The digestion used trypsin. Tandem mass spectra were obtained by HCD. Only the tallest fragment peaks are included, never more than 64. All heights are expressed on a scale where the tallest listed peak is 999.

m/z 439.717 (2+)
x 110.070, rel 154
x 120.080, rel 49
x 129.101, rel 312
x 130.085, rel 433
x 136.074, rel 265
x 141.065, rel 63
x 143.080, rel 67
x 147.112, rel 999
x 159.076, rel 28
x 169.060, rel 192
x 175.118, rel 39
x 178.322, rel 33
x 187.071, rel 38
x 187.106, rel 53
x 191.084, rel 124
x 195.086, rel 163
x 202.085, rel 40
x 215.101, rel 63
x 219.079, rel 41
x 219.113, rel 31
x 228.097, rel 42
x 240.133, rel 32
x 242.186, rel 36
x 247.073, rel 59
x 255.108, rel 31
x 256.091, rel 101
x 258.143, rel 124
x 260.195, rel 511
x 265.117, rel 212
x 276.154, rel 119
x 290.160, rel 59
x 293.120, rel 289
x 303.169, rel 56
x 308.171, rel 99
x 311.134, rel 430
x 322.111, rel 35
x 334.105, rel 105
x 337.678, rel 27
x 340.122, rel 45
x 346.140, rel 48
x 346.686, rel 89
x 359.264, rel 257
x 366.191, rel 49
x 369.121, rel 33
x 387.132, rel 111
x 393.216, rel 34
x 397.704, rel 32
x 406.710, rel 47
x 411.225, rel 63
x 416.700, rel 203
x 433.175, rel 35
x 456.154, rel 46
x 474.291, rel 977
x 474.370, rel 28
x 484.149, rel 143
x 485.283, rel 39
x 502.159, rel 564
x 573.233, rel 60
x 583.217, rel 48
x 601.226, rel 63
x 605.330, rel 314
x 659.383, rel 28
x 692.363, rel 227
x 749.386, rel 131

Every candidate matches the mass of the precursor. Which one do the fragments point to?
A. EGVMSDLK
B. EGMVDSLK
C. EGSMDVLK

Result: C, EGSMDVLK.

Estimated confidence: high
Fragment annotation:
| m/z | ion |
|---|---|
| 147.112 | y1 |
| 474.291 | y4 |
| 502.159 | b5-H2O |
| 260.195 | y2 |
| 130.085 | y1-NH3 |
| 605.330 | y5 |
| 129.101 | y1-H2O |
| 359.264 | y3 |
| 692.363 | y6 |
| 169.060 | b2-H2O |
| 749.386 | y7 |
| 191.084 | internal SM-CO |
| 387.132 | b4-H2O |
| 334.105 | internal SMD |
| 256.091 | b3-H2O |
| 346.686 | y6^2+ |
| 601.226 | b6-H2O |
| 215.101 | internal DV |
| 247.073 | internal MD |
| 303.169 | y5^2+ |
| 187.106 | internal DV-CO |
| 366.191 | y7-H2O^2+ |
| 346.140 | internal MDV |
| 219.079 | internal SM |
| 187.071 | b2 |
| 242.186 | y2-H2O |
| 433.175 | internal SMDV |
| 159.076 | a2 |
| 337.678 | y6-H2O^2+ |